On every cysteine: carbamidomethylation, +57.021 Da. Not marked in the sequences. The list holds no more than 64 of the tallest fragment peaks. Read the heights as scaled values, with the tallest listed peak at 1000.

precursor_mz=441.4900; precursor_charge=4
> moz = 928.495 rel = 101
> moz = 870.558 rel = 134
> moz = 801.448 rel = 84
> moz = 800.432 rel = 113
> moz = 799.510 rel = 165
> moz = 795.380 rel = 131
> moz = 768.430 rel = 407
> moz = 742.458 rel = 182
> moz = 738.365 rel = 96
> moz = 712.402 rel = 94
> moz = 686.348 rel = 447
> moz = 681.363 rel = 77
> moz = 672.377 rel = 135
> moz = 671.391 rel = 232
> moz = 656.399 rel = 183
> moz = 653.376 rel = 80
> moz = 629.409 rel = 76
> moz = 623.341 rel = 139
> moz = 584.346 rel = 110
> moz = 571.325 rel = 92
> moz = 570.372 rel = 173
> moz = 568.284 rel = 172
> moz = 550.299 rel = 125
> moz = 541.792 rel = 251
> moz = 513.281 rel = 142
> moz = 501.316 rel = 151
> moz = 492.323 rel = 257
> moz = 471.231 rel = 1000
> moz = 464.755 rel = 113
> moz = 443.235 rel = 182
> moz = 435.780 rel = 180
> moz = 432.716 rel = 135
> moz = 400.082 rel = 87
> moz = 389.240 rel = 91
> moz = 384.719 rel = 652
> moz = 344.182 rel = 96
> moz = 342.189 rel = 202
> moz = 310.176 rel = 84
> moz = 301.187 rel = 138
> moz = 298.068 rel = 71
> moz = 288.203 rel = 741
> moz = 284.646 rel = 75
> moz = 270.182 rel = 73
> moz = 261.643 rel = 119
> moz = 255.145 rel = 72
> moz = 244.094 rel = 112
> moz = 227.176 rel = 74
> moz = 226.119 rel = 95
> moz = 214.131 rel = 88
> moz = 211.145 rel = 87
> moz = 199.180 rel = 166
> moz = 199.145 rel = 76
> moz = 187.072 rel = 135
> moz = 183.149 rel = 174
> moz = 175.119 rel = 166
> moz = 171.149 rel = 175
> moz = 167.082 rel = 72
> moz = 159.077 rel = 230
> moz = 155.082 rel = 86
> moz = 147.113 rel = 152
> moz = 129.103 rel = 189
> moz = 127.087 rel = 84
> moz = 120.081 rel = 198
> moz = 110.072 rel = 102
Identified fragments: 471.231 = b4; 288.203 = y2; 541.792 = y10(2+); 342.189 = b3; 120.081 = imm. F; 443.235 = a4; 568.284 = b5; 175.119 = y1; 513.281 = y9(2+); 550.299 = y4; 464.755 = y8(2+); 110.072 = imm. H; 928.495 = y8; 344.182 = y5(2+); 226.119 = internal PGA; 214.131 = b2; 653.376 = a6; 681.363 = b6; 284.646 = b5(2+)
What it could be:
  RGQEPLGPGALHFDLR 99%
Molecular formula: C78H123N25O22
Theoretical neutral mass: 1761.9275 Da
Intensity explained: 37%
Protein: Ribosome quality control complex subunit TCF25 (TCF25, Q9BQ70)
Position in protein: 14-29
Organism: Homo sapiens

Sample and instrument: The sample material stems from Homo sapiens. The experiment used HCD for fragmentation.